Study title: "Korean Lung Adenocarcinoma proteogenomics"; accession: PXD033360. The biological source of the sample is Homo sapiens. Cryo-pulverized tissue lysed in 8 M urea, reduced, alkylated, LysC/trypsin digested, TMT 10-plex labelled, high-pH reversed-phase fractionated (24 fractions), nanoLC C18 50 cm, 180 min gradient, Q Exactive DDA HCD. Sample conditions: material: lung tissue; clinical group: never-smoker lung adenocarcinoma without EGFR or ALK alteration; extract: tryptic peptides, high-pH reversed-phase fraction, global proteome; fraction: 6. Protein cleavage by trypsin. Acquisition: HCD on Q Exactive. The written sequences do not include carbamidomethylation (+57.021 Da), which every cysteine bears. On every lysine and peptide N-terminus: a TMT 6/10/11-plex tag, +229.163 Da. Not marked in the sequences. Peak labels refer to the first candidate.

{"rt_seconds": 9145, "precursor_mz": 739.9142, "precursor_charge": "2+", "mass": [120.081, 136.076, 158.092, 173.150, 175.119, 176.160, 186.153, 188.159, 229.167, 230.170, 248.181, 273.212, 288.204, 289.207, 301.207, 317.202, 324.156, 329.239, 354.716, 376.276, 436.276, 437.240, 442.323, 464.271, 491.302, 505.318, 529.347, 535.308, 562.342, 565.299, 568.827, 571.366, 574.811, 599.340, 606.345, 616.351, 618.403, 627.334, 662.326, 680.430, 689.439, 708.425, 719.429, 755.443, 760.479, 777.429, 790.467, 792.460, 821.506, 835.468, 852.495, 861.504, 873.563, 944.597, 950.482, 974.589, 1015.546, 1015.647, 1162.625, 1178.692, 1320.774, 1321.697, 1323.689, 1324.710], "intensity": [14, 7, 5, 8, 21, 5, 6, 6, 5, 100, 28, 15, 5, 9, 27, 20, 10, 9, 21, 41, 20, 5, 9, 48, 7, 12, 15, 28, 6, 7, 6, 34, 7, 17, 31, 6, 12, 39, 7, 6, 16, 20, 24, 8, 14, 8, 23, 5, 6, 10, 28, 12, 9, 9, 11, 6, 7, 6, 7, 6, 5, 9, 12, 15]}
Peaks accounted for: [(175.119, "y1+ +R"), (288.204, "y2+ +L"), (529.347, "y4+ +LQ"), (755.443, "y6+ +PE"), (852.495, "y7+ +P"), (1162.625, "y9+ +FY"), (317.202, "b1+ +S"), (464.271, "b2+ +F"), (627.334, "b3+ +Y"), (950.482, "b6+ +PPE"), (158.092, "y1-NH3+"), (835.468, "y7-NH3+"), (289.207, "a1+"), (436.276, "a2+"), (599.340, "a3+"), (324.156, "internal PPE"), (437.240, "internal PPEL"), (565.299, "internal PPELQ"), (120.081, "imm(F)"), (136.076, "imm(Y)"), (230.170, "tag ion")]
Sequence: SFYPPELQLR [99%]
Formula: C67[13C]4H108N15[15N]O18
Calculated mass: 1477.8132 Da
Error: +0.4 ppm
Intensity explained: 42%
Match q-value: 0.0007
Species: Homo sapiens
Observed mass: 1477.814 Da